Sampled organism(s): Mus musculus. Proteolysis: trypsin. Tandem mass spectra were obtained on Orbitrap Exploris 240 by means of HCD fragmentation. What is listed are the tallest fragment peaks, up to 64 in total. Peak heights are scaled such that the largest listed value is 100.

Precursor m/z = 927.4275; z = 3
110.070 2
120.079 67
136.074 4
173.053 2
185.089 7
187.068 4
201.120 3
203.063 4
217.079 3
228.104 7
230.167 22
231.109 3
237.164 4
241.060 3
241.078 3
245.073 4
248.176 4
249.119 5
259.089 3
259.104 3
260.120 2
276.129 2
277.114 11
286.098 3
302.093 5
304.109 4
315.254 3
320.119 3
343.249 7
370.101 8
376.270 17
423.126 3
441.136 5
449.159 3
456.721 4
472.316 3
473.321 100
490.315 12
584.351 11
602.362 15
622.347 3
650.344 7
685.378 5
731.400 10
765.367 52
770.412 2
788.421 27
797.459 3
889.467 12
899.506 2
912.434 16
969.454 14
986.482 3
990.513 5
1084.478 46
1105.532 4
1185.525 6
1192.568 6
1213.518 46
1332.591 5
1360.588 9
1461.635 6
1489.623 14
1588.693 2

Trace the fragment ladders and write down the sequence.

The uncharged mass of the precursor at m/z 927.4275 (3+) is 2779.261 Da.

Stepping through the y ions from the C-terminus, beginning from water plus a proton (19.018):
y1 376.270: +357.252 = K(+229.16)
y2 473.321: +97.051 = P
y3 602.362: +129.041 = E
y4 731.400: +129.038 = E
y5 788.421: +57.021 = G
y6 889.467: +101.046 = T
y7 990.513: +101.046 = T
y8 1105.532: +115.019 = D
y9 1192.568: +87.036 = S
Gap between the last y ion and the whole peptide (MH+): 1587.70 = a gap, left open

b ladder from the N-terminus, baseline proton = 1.007:
b1 343.249: +342.242 = L/I with the terminal +229.16
b2 490.315: +147.066 = F
b3 650.344: +160.029 = C(+57.02)
b4 765.367: +115.023 = D
b5 912.434: +147.067 = F
b6 969.454: +57.020 = G
b7 1084.478: +115.024 = D
b8 1213.518: +129.040 = E
b9 1360.588: +147.070 = F
b10 1489.623: +129.035 = E
b11 1588.693: +99.070 = V

The peptide comes out as [TMT6plex]-LFC[Carbamidomethyl]DFGDEFEVSDTTGEEPK[TMT6plex], calculated mass 2779.294 Da. These steps cannot tell L from I.

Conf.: 99%
What each peak is: 120.079 -> imm F; 173.053 -> int(GD); 187.068 -> int(GE); 203.063 -> int(SD); 217.079 -> int(DT); 230.167 -> cleaved tag; 237.164 -> y2 2+; 241.078 -> int(EE-H2O); 245.073 -> int(DE); 249.119 -> int(EF-CO); 259.089 -> int(EE); 259.104 -> int(EF-H2O); 260.120 -> int(TTG); 277.114 -> int(EF); 286.098 -> int(SDT-H2O); 302.093 -> int(GDE); 304.109 -> int(SDT); 315.254 -> a1; 320.119 -> int(DFG); 343.249 -> b1; 376.270 -> y1; 423.126 -> int(FC[Carbamidomethyl]D); 449.159 -> int(FGDE); 473.321 -> y2; 490.315 -> b2; 584.351 -> y3-H2O; 602.362 -> y3; 622.347 -> a3; 650.344 -> b3; 731.400 -> y4; 765.367 -> b4; 770.412 -> y5-H2O; 788.421 -> y5; 889.467 -> y6; 912.434 -> b5; 969.454 -> b6; 990.513 -> y7; 1084.478 -> b7; 1105.532 -> y8; 1185.525 -> a8; 1192.568 -> y9; 1213.518 -> b8; 1332.591 -> a9; 1360.588 -> b9; 1461.635 -> a10; 1489.623 -> b10; 1588.693 -> b11